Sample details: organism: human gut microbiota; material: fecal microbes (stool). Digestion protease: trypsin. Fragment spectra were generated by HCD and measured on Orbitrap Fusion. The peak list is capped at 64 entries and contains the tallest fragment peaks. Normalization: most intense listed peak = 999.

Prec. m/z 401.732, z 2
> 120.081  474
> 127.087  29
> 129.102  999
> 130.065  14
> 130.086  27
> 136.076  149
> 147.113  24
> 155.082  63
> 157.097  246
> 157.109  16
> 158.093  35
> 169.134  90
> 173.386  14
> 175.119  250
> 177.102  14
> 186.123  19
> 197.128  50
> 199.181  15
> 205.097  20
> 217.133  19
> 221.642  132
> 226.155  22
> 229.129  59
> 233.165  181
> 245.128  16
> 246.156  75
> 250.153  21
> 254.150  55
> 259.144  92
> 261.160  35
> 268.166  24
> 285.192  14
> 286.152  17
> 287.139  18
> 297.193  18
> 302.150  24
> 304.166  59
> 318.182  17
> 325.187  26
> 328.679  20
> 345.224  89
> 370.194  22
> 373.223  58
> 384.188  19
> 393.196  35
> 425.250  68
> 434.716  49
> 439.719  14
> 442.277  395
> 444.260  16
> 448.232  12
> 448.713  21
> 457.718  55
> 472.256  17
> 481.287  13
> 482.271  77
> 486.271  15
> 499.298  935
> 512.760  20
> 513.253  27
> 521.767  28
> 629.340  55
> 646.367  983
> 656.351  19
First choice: [+43.0058]-IFGPVAR
Confidence: 0.85
Could also be: none of these 0.15
PTMs: carbamylation on the N-terminus | Molecular formula: C37H59N11O9 | Matched intensity: 82% | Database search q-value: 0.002 | Residues the ladder does not order: none
Marked peaks: 120.081 [immonium F], 127.087 [int. GP-CO], 129.102 [a1+], 155.082 [int. GP], 157.097 [b1+], 157.109 [y1-H2O+], 158.093 [y1-NH3+], 169.134 [int. PV-CO], 175.119 [y1+], 177.102 [int. FG-CO], 197.128 [int. PV], 205.097 [int. FG], 221.642 [y4++], 229.129 [y2-NH3+], 246.156 [y2+], 250.153 [y5++], 254.150 [int. GPV], 268.166 [int. PVA], 286.152 [b2-H2O+], 302.150 [int. FGP], 304.166 [b2+], 325.187 [int. GPVA], 345.224 [y3+], 425.250 [y4-NH3+], 442.277 [y4+], 482.271 [y5-NH3+], 499.298 [y5+], 629.340 [y6-NH3+], 646.367 [y6+]